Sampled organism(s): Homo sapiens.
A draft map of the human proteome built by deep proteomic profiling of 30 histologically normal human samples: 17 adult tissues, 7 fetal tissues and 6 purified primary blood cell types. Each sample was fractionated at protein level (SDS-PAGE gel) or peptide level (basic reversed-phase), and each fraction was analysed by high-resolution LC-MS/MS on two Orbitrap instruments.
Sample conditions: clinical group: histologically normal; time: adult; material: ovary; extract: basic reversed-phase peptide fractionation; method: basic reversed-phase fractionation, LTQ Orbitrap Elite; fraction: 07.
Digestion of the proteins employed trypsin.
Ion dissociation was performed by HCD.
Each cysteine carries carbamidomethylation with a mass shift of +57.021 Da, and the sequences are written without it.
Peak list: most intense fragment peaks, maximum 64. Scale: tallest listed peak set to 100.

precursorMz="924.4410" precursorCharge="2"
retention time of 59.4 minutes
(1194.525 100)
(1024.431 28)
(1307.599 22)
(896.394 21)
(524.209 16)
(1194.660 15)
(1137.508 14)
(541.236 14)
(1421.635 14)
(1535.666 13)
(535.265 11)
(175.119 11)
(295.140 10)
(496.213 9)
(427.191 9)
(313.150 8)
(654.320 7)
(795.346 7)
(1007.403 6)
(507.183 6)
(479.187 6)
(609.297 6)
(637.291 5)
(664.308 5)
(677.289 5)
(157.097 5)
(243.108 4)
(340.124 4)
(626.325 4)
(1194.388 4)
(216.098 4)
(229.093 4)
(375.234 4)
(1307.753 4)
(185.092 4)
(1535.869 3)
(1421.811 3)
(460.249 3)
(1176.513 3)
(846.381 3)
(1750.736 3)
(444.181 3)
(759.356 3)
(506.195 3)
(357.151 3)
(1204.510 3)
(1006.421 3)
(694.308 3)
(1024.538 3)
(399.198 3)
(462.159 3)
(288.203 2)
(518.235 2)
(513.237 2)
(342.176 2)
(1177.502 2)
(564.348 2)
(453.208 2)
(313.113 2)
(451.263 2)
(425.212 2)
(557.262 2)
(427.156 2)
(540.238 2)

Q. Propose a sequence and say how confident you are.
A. PSQNNIGIQTMECSLR, firm, 99%

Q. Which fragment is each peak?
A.
a2: 157.097
y1: 175.119
b2: 185.092
y2: 288.203
b3-H2O: 295.140
b3: 313.150
NNI internal: 342.176
QNN internal: 357.151
y3: 375.234
a4: 399.198
b4: 427.191
SQNN internal: 444.181
a5: 513.237
y4-NH3: 518.235
b5-NH3: 524.209
y4: 535.265
b5: 541.236
a6: 626.325
b6-NH3: 637.291
b6: 654.320
y5: 664.308
b7-NH3: 694.308
y13-H2O²⁺: 759.356
y6: 795.346
y7: 896.394

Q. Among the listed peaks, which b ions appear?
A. b2, b3, b4, b5 and b6.

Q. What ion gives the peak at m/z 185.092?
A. m/z 185.092 is identified as b2, representing the first 2 residues (PS), charge 1+.

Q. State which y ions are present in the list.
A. y1, y2, y3, y4, y5, y6 and y7.

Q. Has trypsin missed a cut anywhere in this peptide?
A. There are none.